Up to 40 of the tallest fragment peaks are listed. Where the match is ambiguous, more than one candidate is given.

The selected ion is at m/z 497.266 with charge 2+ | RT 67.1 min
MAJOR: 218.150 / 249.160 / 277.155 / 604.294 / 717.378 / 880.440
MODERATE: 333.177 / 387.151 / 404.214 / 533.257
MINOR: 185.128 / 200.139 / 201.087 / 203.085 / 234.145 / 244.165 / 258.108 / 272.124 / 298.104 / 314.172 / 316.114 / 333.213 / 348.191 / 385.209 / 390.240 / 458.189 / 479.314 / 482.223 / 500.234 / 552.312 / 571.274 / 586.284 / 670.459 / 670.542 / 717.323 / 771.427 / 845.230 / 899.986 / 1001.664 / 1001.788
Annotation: 218.15 y2, 333.18 y3, 404.21 y4, 533.26 y5, 604.29 y6, 717.38 y7, 880.44 y8, 277.16 b2, 390.24 b3, 200.14 y2-H2O, 586.28 y6-H2O, 249.16 a2, 185.13 int LA, 201.09 int AE, 258.11 int ADA, 272.12 int AEA, 298.10 int EAD-H2O, 314.17 int LAE, 316.11 int EAD, 348.19 int YLA, 385.21 int LAEA, 387.15 int AEAD
Hits: {"IYLAEADAK": 0.99}
Modifications: none
Monoisotopic mass: 992.5179 Da
Matched intensity: 88%
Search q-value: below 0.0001
Protein match: Chlorophyllide reductase subunit Z (bchZ, Q8KAN1)
Protein positions: 345-353
Precursor neutral mass: 992.517 Da
Stretches of unproven order: A8-K9

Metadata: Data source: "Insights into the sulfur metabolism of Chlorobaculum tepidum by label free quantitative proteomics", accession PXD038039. Origin (species): Chlorobaculum tepidum TLS. Recorded for this sample: material: whole cell lysate; time: 40 hours post incubation. The proteins were cleaved with trypsin. Fragmentation = HCD.